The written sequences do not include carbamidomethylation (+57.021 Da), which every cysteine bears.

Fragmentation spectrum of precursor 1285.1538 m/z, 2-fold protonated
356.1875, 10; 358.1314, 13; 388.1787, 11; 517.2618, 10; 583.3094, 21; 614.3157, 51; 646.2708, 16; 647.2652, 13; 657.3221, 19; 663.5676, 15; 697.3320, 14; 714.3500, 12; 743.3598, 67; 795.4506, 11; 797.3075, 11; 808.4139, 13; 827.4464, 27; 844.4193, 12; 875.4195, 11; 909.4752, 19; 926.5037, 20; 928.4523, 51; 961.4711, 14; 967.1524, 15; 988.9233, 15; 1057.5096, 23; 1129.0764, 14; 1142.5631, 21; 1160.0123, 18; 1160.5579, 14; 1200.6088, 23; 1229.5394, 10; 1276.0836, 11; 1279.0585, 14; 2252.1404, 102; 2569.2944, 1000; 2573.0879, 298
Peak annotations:
  517.2618 y4
  614.3157 y5
  743.3598 y6
  1057.5096 y9
  2252.1404 y21
  657.3221 b6
  714.3500 b7
  827.4464 b8
  926.5037 b9
  697.3320 b7-NH3
  909.4752 b9-NH3
  2569.2944 parent
Sequences that fit: {"AVFPQNGLVVSSVDVQSVEPVDQR": "fairly high, 90%"}
Modifications: none; Chemical formula: C112H181N31O38; Theoretical neutral mass: 2568.3184 Da; Intensity explained: 67%; Cleavages seen: 9 of 23; Protein match: Major vault protein (MVP, Q3SYU9); Observed mass: 2568.293 Da; Order taken from the database: A1-F3, P4-N6, V10-V15, Q16-V18, V21-R24

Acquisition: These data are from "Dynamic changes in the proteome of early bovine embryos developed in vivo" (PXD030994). The sample material stems from Bos taurus. Sample details: strain: Holstein (donor dams); material: pooled embryos; setting: developed in vivo; time: blastocyst. Protease: trypsin. MS instrument: timsTOF Pro.